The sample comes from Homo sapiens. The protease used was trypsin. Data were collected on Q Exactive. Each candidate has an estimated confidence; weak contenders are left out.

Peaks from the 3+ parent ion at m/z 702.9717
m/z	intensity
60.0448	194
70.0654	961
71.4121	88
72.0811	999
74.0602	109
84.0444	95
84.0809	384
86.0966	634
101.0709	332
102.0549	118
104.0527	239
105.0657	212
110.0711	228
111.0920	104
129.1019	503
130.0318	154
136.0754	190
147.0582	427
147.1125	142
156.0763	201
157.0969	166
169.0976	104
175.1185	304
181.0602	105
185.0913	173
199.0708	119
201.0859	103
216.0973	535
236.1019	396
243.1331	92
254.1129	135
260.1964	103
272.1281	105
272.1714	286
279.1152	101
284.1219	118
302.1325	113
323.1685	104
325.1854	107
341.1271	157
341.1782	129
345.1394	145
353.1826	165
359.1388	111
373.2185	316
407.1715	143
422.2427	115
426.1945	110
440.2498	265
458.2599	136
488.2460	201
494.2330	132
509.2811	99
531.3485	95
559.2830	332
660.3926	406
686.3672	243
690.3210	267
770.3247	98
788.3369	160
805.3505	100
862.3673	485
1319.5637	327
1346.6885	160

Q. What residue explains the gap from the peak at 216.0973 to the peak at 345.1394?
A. The two peaks differ by 129.0421; this matches glutamate (E), residue mass 129.0426.

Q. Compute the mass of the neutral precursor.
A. Evaluating 3 × (m/z − 1.00728) gives 2105.893 Da.

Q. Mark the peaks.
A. 72.08 imm V | 70.07 imm P | 216.10 b2 | 129.10 int(VG-CO) | 862.37 y8 | 101.07 imm Q | 559.28 y5 | 1319.56 y12 | 373.22 y3 | 175.12 y1 | 272.17 y2 | 690.32 y6 | 104.05 imm M | 488.25 y4 | 60.04 a1 | 185.09 int(PS) | 157.10 int(VG) | 788.34 b8 | 341.13 int(PSC(+71.04)-H2O) | 345.14 b3 | 199.07 b2-NH3 | 102.05 imm E | 284.12 int(EAT-H2O) | 302.13 int(EAT) | 359.14 int(PSC(+71.04)) | 74.06 imm T | 169.10 int(AP) | 201.09 int(EA) | 805.35 y7 | 770.32 b8-H2O | 84.04 imm E-H2O

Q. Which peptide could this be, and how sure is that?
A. SQEATEAAPSC(+71.04)VGDMADTPR (99%)

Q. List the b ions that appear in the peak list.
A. b2, b3 and b8.

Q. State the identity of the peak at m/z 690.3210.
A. mz=690.3210; ion=y6; description=the last 6 residues (MADTPR), charge 1+